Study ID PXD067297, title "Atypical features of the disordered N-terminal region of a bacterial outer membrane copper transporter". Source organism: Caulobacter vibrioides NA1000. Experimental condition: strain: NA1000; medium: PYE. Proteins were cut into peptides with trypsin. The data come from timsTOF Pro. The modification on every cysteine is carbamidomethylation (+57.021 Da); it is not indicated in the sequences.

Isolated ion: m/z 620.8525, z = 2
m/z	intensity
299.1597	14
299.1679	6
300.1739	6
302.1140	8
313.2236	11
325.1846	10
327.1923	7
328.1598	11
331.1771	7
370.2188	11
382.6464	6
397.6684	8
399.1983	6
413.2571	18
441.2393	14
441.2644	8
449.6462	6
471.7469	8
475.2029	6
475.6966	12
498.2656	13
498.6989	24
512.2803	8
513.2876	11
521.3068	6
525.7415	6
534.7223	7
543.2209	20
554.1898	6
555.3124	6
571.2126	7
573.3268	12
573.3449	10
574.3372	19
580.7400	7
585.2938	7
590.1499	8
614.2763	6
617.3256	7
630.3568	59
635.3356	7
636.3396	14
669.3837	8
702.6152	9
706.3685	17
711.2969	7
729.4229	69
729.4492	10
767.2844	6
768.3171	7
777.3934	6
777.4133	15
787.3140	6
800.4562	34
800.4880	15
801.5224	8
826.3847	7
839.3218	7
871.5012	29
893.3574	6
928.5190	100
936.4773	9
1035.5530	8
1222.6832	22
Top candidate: GAAIGAAVGGAAGAVK
Estimated confidence: very likely
Protein's organism: Caulobacter vibrioides
Ion assignments:
299.1679	internal GAAV
441.2393	b6
512.2803	b7
521.3068	y13²⁺
573.3268	y7
630.3568	y8
729.4229	y9
800.4562	y10
871.5012	y11
928.5190	y12